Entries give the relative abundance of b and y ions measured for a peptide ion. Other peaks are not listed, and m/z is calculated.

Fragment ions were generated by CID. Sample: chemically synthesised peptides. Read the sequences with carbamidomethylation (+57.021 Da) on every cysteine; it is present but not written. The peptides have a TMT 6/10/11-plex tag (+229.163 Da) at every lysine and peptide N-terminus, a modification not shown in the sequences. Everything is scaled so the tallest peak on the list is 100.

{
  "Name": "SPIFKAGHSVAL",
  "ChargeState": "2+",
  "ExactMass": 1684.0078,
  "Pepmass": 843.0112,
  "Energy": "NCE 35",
  "mz_values": [317.202, 414.255, 526.298, 527.339, 551.855, 580.366, 583.320, 636.387, 648.895, 654.357, 674.407, 684.914, 692.411, 741.945, 777.464, 1011.615, 1031.665, 1102.703, 1158.683, 1159.724, 1368.820],
  "intensity_values": [7, 1, 3, 5, 2, 4, 3, 2, 27, 3, 4, 7, 45, 61, 100, 5, 7, 6, 6, 6, 15],
  "ion": ["b1", "b2", "y5", "b3", "b6++", "b7++", "y6", "y10++", "b8++", "y7", "b4", "y11++", "b9++", "b10++", "b11++", "y8", "b5", "b6", "y9", "b7", "y11"]
}

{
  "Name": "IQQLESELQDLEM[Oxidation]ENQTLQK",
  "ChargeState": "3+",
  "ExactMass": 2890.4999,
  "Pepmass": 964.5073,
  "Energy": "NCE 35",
  "mz_values": [309.213, 343.254, 359.737, 376.276, 471.313, 504.334, 545.309, 599.371, 617.418, 618.826, 683.348, 712.456, 718.466, 739.890, 797.403, 841.498, 846.525, 861.432, 917.975, 928.530, 982.496, 1026.012, 1057.573, 1089.610, 1090.533, 1147.075, 1170.657, 1236.646, 1275.134, 1298.715, 1365.688, 1413.742, 1526.826, 1593.799, 1655.869, 1721.858, 1802.904, 1931.947],
  "intensity_values": [1, 7, 5, 71, 6, 100, 4, 15, 49, 35, 16, 28, 67, 27, 9, 38, 20, 40, 19, 21, 7, 8, 57, 32, 8, 6, 71, 13, 6, 43, 23, 26, 43, 2, 28, 3, 5, 1],
  "ion": ["y3++", "b1", "y4++", "y1", "b2", "y2", "y7++", "b3", "y3", "y8++", "y9++", "b4", "y4", "y10++", "y11++", "b5", "y5", "y12++", "y13++", "b6", "y14++", "y15++", "b7", "y7", "y16++", "y17++", "b8", "y8", "y19++", "b9", "y9", "b10", "b11", "y11", "b12", "y12", "b13", "b14"]
}

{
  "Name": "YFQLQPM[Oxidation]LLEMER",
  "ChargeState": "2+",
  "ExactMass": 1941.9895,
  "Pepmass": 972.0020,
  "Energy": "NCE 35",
  "mz_values": [304.162, 393.234, 435.202, 517.754, 540.302, 564.245, 638.325, 668.361, 677.329, 702.355, 775.889, 781.445, 790.413, 909.503, 937.448, 1006.556, 1034.501, 1153.591, 1162.559, 1266.675, 1275.644, 1379.760, 1403.702, 1508.802, 1550.771, 1768.885],
  "intensity_values": [3, 18, 12, 3, 22, 5, 1, 39, 6, 4, 5, 37, 10, 100, 7, 4, 49, 5, 15, 3, 11, 7, 6, 8, 9, 8],
  "ion": ["y2", "b1", "y3", "y8++", "b2", "y4", "y10++", "b3", "y5", "y11++", "y12++", "b4", "y6", "b5", "y7", "b6", "y8", "b7", "y9", "b8", "y10", "b9", "y11", "b10", "y12", "b12"]
}

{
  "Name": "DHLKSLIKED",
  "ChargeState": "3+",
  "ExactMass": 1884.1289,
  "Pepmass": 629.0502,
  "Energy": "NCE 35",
  "mz_values": [345.197, 476.803, 482.256, 520.319, 576.861, 595.340, 620.345, 633.403, 645.905, 702.447, 733.429, 770.977, 812.032, 846.513, 933.545, 952.598, 1152.714, 1265.798],
  "intensity_values": [56, 45, 18, 31, 72, 17, 26, 6, 29, 26, 53, 100, 4, 18, 27, 3, 1, 4],
  "ion": ["b1", "b4++", "b2", "b5++", "b6++", "b3", "y3", "b7++", "y7++", "y8++", "y4", "y9++", "b8++", "y5", "y6", "b4", "b6", "b7"]
}

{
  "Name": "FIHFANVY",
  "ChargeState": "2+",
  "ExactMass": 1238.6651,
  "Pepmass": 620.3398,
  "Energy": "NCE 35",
  "mz_values": [281.150, 387.729, 395.193, 423.247, 432.224, 466.230, 480.269, 490.323, 529.803, 627.382, 750.357, 774.450, 845.487, 959.530],
  "intensity_values": [2, 9, 1, 16, 4, 12, 73, 4, 100, 9, 1, 7, 10, 2],
  "ion": ["y2", "b4++", "y3", "b5++", "y7++", "y4", "b6++", "b2", "b7++", "b3", "y6", "b4", "b5", "b6"]
}

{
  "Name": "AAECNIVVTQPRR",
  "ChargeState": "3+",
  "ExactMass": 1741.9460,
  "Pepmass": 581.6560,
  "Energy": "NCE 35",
  "mz_values": [175.119, 214.640, 301.207, 329.193, 331.220, 372.244, 378.727, 428.273, 484.804, 501.287, 541.825, 556.331, 621.840, 657.379, 661.318, 686.362, 721.880, 756.448, 775.361, 784.924, 855.516, 888.445, 987.513, 1086.582, 1187.629, 1315.688],
  "intensity_values": [12, 3, 7, 5, 8, 17, 11, 37, 5, 55, 5, 9, 34, 26, 18, 5, 29, 30, 100, 100, 18, 46, 21, 5, 3, 3],
  "ion": ["y1", "y3++", "b1", "y5++", "y2", "b2", "y6++", "y3", "y8++", "b3", "y9++", "y4", "y10++", "y5", "b4", "y11++", "y12++", "y6", "b5", "b12++", "y7", "b6", "b7", "b8", "b9", "b10"]
}

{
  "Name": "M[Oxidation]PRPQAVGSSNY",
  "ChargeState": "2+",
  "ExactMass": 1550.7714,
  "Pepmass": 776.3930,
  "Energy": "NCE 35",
  "mz_values": [296.124, 377.206, 383.156, 463.758, 470.188, 474.258, 513.292, 527.210, 539.767, 541.803, 585.319, 588.294, 626.278, 628.835, 630.359, 685.856, 697.315, 727.412, 855.471, 922.427, 926.508, 1025.576, 1078.528, 1082.598, 1169.630, 1175.580, 1256.662],
  "intensity_values": [5, 21, 4, 2, 1, 2, 13, 10, 2, 5, 11, 6, 10, 19, 12, 100, 6, 2, 6, 20, 8, 20, 1, 4, 7, 73, 5],
  "ion": ["y2", "b1", "y3", "b6++", "y4", "b2", "b7++", "y5", "y10++", "b8++", "b9++", "y11++", "y6", "b10++", "b3", "b11++", "y7", "b4", "b5", "y9", "b6", "b7", "y10", "b8", "b9", "y11", "b10"]
}

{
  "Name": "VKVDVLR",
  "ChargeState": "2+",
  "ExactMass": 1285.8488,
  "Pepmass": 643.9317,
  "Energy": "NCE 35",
  "mz_values": [288.203, 301.187, 329.239, 387.271, 450.800, 479.816, 500.334, 502.298, 556.876, 601.367, 686.497, 785.565, 900.592, 958.625, 999.660, 1112.744],
  "intensity_values": [2, 2, 3, 74, 35, 2, 9, 3, 16, 8, 6, 4, 100, 7, 7, 20],
  "ion": ["y2", "y5++", "b1", "y3", "b4++", "y6++", "b5++", "y4", "b6++", "y5", "b2", "b3", "b4", "y6", "b5", "b6"]
}